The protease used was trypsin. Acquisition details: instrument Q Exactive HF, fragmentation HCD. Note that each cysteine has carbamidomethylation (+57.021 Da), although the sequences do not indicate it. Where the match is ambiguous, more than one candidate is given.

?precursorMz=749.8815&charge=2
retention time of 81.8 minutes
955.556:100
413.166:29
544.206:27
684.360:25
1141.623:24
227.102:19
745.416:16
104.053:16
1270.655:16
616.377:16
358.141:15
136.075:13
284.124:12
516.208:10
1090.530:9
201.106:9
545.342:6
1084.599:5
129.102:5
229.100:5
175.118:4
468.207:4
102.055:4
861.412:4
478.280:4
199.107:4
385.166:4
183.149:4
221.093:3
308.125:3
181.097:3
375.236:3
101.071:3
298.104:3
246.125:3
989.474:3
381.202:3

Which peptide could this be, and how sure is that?
MPEGEPIEAGIVTR
Estimated confidence: confident

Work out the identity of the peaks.
102.06 imm E, 104.05 imm M, 175.12 y1, 199.11 int(PE-CO), 201.11 a2, 227.10 int(PE), 229.10 b2, 284.12 int(PEG), 358.14 b3, 375.24 y3, 413.17 int(PEGE), 478.28 y9(2+), 516.21 a5, 544.21 b5, 545.34 y5, 616.38 y6, 684.36 y13(2+), 745.42 y7, 955.56 y9, 1084.60 y10, 1141.62 y11, 1270.66 y12

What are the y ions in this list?
y1, y3, y5, y6, y7, y9, y10, y11, y12 and y13.

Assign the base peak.
m/z 955.556 is labelled y9, which refers to the last 9 residues (PIEAGIVTR), charge 1+.

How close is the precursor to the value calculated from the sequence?
The mass error is -0.9 ppm, as the calculated m/z is 749.8821.

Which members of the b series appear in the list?
b2, b3 and b5.